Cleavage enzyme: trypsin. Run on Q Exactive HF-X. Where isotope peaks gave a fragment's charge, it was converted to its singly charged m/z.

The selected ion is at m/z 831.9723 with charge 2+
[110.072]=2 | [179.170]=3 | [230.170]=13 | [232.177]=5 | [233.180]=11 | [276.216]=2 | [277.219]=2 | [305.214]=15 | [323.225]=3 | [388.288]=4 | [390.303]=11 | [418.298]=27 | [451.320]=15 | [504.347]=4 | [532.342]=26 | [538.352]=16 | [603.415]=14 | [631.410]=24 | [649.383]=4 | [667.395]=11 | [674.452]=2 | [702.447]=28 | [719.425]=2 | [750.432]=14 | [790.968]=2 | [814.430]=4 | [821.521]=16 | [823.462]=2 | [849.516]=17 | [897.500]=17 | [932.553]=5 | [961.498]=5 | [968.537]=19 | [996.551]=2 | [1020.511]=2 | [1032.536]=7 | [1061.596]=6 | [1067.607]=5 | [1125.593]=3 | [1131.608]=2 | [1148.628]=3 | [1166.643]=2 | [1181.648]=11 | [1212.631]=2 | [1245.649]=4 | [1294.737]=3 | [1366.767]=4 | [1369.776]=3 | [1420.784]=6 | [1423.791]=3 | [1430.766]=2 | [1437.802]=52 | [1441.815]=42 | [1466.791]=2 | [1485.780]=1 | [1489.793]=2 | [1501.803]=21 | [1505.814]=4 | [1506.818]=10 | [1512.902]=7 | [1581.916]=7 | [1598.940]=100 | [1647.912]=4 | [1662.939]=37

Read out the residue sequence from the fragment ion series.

The precursor is at m/z 831.9723, its charge is 2+, and its neutral mass is 1661.930 Da.

Start at 19.018 (water plus a proton) and follow the y series from the C-terminus:
y1 451.320: +432.302 = K(+304.21)
y2 538.352: +87.032 = S
y3 667.395: +129.043 = E
y4 814.430: +147.035 = M(+15.99)
y5 961.498: +147.068 = F
y6 1032.536: +71.038 = A
y7 1131.608: +99.072 = V
y8 1245.649: +114.041 = N
Delta (MH+ - last y): 417.29 = L/I with the terminal +304.21

We read the b series from the N-terminus, starting from a proton (1.007):
b1 418.298: +417.291 = L/I with the terminal +304.21
b2 532.342: +114.044 = N
b3 631.410: +99.068 = V
b4 702.447: +71.037 = A
b5 849.516: +147.069 = F
b6 996.551: +147.035 = M(+15.99)
b7 1125.593: +129.042 = E
b8 1212.631: +87.038 = S
Gap between the last b ion and the whole peptide (MH+, less water): 432.30 = K(+304.21)

The peptide in the match is [TMTpro]-LNVAFM[Oxidation]ESK[TMTpro], at 1661.931 Da by calculation. Caveat: nothing in these steps tells L from I.

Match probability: 0.99
Annotated peaks: 451.320 -> y1 | 538.352 -> y2 | 667.395 -> y3 | 814.430 -> y4 | 961.498 -> y5 | 1032.536 -> y6 | 1131.608 -> y7 | 1245.649 -> y8 | 418.298 -> b1 | 532.342 -> b2 | 631.410 -> b3 | 702.447 -> b4 | 849.516 -> b5 | 996.551 -> b6 | 1125.593 -> b7 | 1212.631 -> b8 | 649.383 -> y3-H2O | 750.432 -> y4-CH4SO | 897.500 -> y5-CH4SO | 968.537 -> y6-CH4SO | 1067.607 -> y7-CH4SO | 1181.648 -> y8-CH4SO | 932.553 -> b6-CH4SO | 1061.596 -> b7-CH4SO | 1148.628 -> b8-CH4SO | 390.303 -> a1 | 504.347 -> a2 | 603.415 -> a3 | 674.452 -> a4 | 821.521 -> a5 | 823.462 -> p-NH3++ | 1662.939 -> p | 305.214 -> whole tag